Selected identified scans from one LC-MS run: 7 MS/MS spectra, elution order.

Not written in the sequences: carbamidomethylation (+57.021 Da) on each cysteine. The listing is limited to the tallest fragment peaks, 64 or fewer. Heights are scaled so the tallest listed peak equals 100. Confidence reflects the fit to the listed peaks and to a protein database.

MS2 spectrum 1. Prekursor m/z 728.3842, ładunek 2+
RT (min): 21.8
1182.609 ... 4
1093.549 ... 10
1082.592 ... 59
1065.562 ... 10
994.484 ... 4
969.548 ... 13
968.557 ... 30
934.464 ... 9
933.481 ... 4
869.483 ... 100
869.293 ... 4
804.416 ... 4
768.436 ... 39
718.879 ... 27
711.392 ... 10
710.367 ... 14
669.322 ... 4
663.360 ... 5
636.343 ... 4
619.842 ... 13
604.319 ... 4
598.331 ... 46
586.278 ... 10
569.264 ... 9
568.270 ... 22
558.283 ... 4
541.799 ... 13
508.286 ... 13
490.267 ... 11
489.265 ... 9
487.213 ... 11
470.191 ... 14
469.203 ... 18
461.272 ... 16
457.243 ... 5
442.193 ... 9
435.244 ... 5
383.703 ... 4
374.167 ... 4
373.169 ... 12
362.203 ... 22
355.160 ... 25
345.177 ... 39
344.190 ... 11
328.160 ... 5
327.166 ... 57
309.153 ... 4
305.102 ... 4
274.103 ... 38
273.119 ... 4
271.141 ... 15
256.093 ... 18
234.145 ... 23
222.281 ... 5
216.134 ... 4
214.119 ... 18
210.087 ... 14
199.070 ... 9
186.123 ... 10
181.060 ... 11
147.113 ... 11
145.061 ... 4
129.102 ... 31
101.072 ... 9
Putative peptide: ESGVNVTGIHVQSK as its M+1 isotope - almost certain
Observed mass: 1454.754 Da (M+1 peak)
Peak labels: 101.072 is imm Q; 129.102 is y(1)-H2O; 145.061 is internal SG; 147.113 is y(1); 186.123 is internal VN-CO; 199.070 is b(2)-H2O; 214.119 is internal VN; 216.134 is y(2)-H2O; 234.145 is y(2); 256.093 is b(3)-H2O; 271.141 is internal GVN; 274.103 is b(3); 344.190 is y(3)-H2O; 345.177 is y(3)-NH3; 355.160 is b(4)-H2O; 362.203 is y(3); 373.169 is b(4); 435.244 is y(8)++; 461.272 is y(4); 469.203 is b(5)-H2O; 470.191 is b(5)-NH3; 487.213 is b(5); 541.799 is y(10)++; 558.283 is a(6); 568.270 is b(6)-H2O; 569.264 is b(6)-NH3; 586.278 is b(6); 598.331 is y(5); 619.842 is y(12)++; 663.360 is y(13)++; 669.322 is b(7)-H2O; 718.879 is p-H2O++; 768.436 is y(7); 869.483 is y(8); 968.557 is y(9); 994.484 is b(10); 1065.562 is y(10)-NH3; 1082.592 is y(10); 1093.549 is b(11)

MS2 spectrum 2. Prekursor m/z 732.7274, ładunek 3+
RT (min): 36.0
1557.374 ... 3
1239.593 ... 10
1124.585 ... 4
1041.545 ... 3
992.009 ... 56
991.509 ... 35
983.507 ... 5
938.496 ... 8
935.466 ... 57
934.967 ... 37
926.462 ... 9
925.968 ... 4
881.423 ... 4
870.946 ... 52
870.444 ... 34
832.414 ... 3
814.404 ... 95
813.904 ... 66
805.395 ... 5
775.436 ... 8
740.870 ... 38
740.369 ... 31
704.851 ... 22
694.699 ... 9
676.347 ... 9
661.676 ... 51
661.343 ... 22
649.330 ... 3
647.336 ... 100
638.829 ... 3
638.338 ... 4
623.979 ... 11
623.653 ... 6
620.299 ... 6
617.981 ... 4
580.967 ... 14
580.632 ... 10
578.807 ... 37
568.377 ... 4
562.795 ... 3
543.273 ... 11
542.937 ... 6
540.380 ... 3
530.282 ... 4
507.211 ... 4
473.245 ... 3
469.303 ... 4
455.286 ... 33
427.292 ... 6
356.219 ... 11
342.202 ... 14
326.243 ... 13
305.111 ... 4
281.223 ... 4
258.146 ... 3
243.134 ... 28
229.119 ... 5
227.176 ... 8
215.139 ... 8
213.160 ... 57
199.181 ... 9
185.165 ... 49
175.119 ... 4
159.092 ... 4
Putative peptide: LVIEIFADHPGQSGGAAEKGAK as its M+1 isotope - highly likely
Observed mass: 2195.160 Da (M+1 peak)
Peak labels: 185.165 is a(2); 213.160 is b(2); 215.139 is internal IE-CO; 243.134 is internal IE; 258.146 is y(3)-NH3; 326.243 is b(3); 356.219 is internal IEI; 427.292 is a(4); 455.286 is b(4); 540.380 is a(5); 568.377 is b(5); 623.979 is y(19)+++; 638.829 is y(14)-H2O++; 661.676 is y(20)+++; 694.699 is y(21)+++; 740.870 is y(16)++; 805.395 is y(17)-H2O++; 814.404 is y(17)++; 870.946 is y(18)++; 926.462 is y(19)-H2O++; 935.466 is y(19)++; 983.507 is y(20)-NH3++; 992.009 is y(20)++; 1041.545 is y(21)++

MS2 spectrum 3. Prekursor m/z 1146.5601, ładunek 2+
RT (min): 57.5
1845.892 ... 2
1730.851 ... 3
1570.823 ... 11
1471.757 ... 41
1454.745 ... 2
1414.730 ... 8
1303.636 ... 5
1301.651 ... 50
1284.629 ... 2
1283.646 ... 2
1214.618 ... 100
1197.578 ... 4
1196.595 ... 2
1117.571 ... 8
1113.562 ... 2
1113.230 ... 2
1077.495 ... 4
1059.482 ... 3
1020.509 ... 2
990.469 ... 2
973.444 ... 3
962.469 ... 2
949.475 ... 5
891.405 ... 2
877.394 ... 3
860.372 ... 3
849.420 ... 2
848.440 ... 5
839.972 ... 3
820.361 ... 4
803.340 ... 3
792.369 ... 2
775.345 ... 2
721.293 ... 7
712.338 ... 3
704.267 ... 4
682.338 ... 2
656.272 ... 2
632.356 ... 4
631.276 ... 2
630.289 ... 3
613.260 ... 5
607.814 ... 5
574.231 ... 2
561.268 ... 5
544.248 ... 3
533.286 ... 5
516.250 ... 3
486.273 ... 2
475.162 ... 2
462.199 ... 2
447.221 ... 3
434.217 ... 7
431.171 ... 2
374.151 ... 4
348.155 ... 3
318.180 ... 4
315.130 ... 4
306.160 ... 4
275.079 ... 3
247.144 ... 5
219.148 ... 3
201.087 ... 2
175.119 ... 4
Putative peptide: VFAENCVGLSPPATSEVVQMR as its M+1 isotope - almost certain
Observed mass: 2291.106 Da (M+1 peak)
Peak labels: 175.119 is y(1); 201.087 is internal AE; 219.148 is a(2); 247.144 is b(2); 275.079 is internal NC; 306.160 is y(2); 315.130 is internal AEN; 318.180 is b(3); 348.155 is internal FAE; 374.151 is internal NCV; 431.171 is internal NCVG; 434.217 is y(3); 447.221 is b(4); 462.199 is internal FAEN; 475.162 is internal AENC; 516.250 is y(4)-NH3; 533.286 is y(4); 544.248 is b(5)-NH3; 561.268 is b(5); 607.814 is y(11)++; 632.356 is y(5); 704.267 is b(6)-NH3; 721.293 is b(6); 792.369 is a(7); 803.340 is b(7)-NH3; 820.361 is b(7); 848.440 is y(7); 860.372 is b(8)-NH3; 877.394 is b(8); 949.475 is y(8); 962.469 is a(9); 973.444 is b(9)-NH3; 990.469 is b(9); 1020.509 is y(9); 1059.482 is b(10)-H2O; 1077.495 is b(10); 1117.571 is y(10); 1196.595 is y(11)-H2O; 1197.578 is y(11)-NH3; 1214.618 is y(11); 1283.646 is y(12)-H2O; 1284.629 is y(12)-NH3; 1301.651 is y(12); 1414.730 is y(13); 1454.745 is y(14)-NH3; 1471.757 is y(14); 1570.823 is y(15); 1730.851 is y(16)

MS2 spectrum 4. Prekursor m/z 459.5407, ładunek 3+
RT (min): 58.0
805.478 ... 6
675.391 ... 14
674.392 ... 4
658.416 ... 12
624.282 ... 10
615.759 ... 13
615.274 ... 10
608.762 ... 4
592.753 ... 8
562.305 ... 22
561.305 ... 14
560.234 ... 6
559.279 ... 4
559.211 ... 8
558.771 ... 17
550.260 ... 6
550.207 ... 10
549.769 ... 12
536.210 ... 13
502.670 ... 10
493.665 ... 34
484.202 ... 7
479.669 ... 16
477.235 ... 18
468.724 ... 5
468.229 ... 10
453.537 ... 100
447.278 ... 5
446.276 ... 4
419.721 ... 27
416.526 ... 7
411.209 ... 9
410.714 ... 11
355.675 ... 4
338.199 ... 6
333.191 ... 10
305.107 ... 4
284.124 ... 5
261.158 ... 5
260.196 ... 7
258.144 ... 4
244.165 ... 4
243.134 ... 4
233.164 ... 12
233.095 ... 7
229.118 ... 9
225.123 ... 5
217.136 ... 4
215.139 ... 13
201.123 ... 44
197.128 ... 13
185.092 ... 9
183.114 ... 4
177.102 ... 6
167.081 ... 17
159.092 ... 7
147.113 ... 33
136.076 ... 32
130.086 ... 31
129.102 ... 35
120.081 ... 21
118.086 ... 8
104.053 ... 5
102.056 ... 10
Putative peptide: EMYDGIQELIK and a calcium ion in place of two protons (+37.947 Da), position not fixed by the fragments - highly likely
Observed mass: 1375.600 Da
Peak labels: 102.056 is a(1); 104.053 is imm M; 129.102 is y(1)-H2O; 130.086 is y(1)-NH3; 136.076 is imm Y; 147.113 is y(1); 233.095 is a(2); 260.196 is y(2); 410.714 is y(7)-H2O++; 411.209 is y(7)-NH3++; 416.526 is y(10)+++; 419.721 is y(7)++; 453.537 is p-H2O+++; 468.229 is y(8)-H2O++; 468.724 is y(8)-NH3++; 477.235 is y(8)++; 549.769 is y(9)-H2O++; 550.260 is y(9)-NH3++; 558.771 is y(9)++; 615.274 is y(10)-H2O++; 624.282 is y(10)++

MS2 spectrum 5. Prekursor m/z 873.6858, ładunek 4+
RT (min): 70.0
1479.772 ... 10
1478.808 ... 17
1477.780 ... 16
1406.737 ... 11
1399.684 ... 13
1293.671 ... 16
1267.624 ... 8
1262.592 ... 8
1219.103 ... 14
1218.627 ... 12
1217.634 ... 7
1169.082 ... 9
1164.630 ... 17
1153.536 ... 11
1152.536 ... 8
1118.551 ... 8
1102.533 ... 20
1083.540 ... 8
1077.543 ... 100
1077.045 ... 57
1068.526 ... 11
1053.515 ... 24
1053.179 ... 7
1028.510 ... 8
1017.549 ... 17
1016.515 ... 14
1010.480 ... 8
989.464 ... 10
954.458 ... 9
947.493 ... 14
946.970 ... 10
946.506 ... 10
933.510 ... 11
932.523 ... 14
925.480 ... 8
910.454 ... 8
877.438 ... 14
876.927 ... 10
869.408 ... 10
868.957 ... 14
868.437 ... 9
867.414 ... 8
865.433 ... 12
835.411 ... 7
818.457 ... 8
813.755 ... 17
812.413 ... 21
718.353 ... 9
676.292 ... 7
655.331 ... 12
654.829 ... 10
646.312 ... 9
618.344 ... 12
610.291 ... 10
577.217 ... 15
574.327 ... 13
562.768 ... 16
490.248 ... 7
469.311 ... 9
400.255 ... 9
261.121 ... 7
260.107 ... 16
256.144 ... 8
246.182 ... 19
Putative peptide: AIMQSGTLHNPWPYSNDVALEFAQSIKEDVK as its M+3 isotope - highly likely
Observed mass: 3490.714 Da (M+3 peak)
Peak labels: 246.182 is y(2); 490.248 is y(4); 618.344 is y(5); 676.292 is internal PYSNDV; 718.353 is y(19)+++; 818.457 is y(7); 868.437 is p-H2O++++; 946.506 is y(8); 946.970 is y(17)++; 1017.549 is y(9); 1028.510 is y(18)++; 1053.515 is b(10); 1068.526 is y(19)-NH3++; 1077.045 is y(19)++; 1077.543 is y(19)++ iso1; 1164.630 is y(10); 1218.627 is y(21)++; 1293.671 is y(11); 1406.737 is y(12); 1477.780 is y(13)

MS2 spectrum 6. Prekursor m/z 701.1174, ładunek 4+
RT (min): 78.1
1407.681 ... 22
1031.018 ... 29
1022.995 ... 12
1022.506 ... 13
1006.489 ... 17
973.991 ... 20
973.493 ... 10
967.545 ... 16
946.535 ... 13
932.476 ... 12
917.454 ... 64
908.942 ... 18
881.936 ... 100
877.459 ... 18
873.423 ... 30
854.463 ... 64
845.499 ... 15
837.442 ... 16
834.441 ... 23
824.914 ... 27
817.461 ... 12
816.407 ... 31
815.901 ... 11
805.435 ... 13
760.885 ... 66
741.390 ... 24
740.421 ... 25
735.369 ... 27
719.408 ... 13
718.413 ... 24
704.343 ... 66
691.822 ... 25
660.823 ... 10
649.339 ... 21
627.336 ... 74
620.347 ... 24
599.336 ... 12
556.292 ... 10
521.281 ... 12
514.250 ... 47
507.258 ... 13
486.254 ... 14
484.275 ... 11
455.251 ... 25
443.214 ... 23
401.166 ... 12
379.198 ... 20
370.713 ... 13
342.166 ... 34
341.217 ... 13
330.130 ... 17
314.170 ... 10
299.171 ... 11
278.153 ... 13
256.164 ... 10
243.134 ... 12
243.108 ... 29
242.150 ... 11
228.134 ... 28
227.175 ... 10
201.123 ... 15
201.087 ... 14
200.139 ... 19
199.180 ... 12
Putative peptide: IAAEELINLANQLSNDEKVDLQTMK as its M+1 isotope - almost certain
Observed mass: 2800.440 Da (M+1 peak)
Peak labels: 199.180 is internal LI-CO; 200.139 is internal IN-CO; 201.087 is internal AE; 201.123 is internal LS; 227.175 is internal LI; 228.134 is internal IN; 242.150 is internal QL; 243.108 is internal NQ; 243.134 is internal EL; 256.164 is b(3); 278.153 is y(2); 299.171 is internal NLA; 330.130 is internal AEE; 341.217 is internal LIN; 379.198 is y(3); 401.166 is internal AAEE; 443.214 is internal AEEL; 486.254 is a(5); 507.258 is y(4); 514.250 is b(5); 599.336 is a(6); 620.347 is y(5); 627.336 is b(6); 660.823 is y(11)++; 704.343 is y(12)++; 735.369 is y(6); 740.421 is b(7); 760.885 is y(13)++; 815.901 is y(14)-H2O++; 816.407 is y(14)-NH3++; 824.914 is y(14)++; 834.441 is y(7); 837.442 is b(8)-NH3; 854.463 is b(8); 873.423 is y(15)-NH3++; 881.936 is y(15)++; 908.942 is y(16)-NH3++; 917.454 is y(16)++; 967.545 is b(9); 973.991 is y(17)++; 1022.506 is y(18)-NH3++; 1031.018 is y(18)++; 1407.681 is y(12)

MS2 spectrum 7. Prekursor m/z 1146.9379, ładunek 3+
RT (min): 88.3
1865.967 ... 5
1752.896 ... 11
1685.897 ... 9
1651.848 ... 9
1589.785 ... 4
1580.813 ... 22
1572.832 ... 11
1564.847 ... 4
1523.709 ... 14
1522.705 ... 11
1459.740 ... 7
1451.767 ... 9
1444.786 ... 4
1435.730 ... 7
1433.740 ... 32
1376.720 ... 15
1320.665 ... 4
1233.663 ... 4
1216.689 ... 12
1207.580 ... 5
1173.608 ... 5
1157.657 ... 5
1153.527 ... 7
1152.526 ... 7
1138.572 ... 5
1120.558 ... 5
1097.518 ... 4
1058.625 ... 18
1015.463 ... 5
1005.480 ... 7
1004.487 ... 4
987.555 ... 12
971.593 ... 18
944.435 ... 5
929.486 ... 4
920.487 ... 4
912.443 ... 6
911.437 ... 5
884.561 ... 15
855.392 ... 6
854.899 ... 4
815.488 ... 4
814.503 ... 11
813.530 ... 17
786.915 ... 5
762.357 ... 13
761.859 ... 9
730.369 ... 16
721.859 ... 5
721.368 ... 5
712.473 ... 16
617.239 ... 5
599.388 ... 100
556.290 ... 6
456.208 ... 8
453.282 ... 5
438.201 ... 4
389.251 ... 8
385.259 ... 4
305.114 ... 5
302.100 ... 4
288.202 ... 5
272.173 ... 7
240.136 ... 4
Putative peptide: KNPITFINNMSQAIITAFGCASSSATLPLTIR as its M+1 isotope - almost certain
Observed mass: 3437.792 Da (M+1 peak)
Peak labels: 288.202 is y(2); 389.251 is y(3); 453.282 is b(4); 599.388 is y(5); 712.473 is y(6); 721.368 is b(13)-H2O++; 721.859 is b(13)-NH3++; 730.369 is b(13)++; 786.915 is b(14)++; 813.530 is y(7); 884.561 is y(8); 920.487 is b(17)-H2O++; 929.486 is b(17)++; 971.593 is y(9); 1058.625 is y(10); 1138.572 is b(21)-NH3++; 1173.608 is b(10); 1216.689 is y(12); 1376.720 is y(13); 1433.740 is y(14); 1459.740 is b(13); 1572.832 is b(14); 1580.813 is y(15); 1651.848 is y(16); 1685.897 is b(15); 1752.896 is y(17); 1865.967 is y(18)

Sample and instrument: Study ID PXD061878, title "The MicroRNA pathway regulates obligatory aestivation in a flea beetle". The sample analysed here came from Psylliodes chrysocephalus. Sample conditions: material: whole body, adult females (pool of 4). Enzyme used for proteolysis: trypsin. For these measurements the instrument was Q Exactive and fragmentation was done by HCD.